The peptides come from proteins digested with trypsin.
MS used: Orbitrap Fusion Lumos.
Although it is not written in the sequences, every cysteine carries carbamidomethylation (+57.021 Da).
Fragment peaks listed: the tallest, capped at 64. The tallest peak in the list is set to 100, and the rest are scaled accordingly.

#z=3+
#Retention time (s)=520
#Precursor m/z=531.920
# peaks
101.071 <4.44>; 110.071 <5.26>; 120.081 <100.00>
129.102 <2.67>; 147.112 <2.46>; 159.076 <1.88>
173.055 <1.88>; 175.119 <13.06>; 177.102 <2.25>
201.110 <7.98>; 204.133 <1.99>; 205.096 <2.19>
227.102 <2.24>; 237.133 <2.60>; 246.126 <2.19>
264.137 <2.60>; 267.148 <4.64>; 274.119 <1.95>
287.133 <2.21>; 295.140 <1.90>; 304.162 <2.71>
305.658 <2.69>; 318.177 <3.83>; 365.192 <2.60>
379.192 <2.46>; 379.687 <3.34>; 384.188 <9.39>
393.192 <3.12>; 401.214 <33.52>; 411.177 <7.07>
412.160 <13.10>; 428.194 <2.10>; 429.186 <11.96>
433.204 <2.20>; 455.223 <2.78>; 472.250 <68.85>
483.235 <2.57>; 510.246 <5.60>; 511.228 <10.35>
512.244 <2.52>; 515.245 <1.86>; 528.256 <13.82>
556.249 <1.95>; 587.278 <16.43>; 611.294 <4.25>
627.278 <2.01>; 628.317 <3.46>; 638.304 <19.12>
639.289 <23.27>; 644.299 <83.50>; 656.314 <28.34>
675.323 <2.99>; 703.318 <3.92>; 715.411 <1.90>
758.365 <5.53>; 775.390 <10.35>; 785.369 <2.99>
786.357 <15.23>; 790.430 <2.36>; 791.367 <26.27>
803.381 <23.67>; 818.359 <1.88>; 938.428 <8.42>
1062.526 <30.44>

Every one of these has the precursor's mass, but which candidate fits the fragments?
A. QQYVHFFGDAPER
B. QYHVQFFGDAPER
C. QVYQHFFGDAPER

It's B: QYHVQFFGDAPER.

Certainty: secure, 99%
Assignments: a1 = 101.071, H immonium = 110.071, F immonium = 120.081, GD internal = 173.055, y1 = 175.119, FG-CO internal = 177.102, y3++ = 201.110, FG internal = 205.096, PE internal = 227.102, HV internal = 237.133, b2-H2O = 274.119, y2-NH3 = 287.133, y2 = 304.162, HVQ internal = 365.192, y3-NH3 = 384.188, b6-H2O++ = 393.192, y3 = 401.214, b3-H2O = 411.177, b3-NH3 = 412.160, b3 = 429.186, y4-NH3 = 455.223, y4 = 472.250, b4-H2O = 510.246, b4-NH3 = 511.228, b4 = 528.256, y5 = 587.278, y6-NH3 = 627.278, a5 = 628.317, b5-H2O = 638.304, b5-NH3 = 639.289, y6 = 644.299, b5 = 656.314, a6 = 775.390, b6-H2O = 785.369, b6-NH3 = 786.357, y7 = 791.367, b6 = 803.381, y8 = 938.428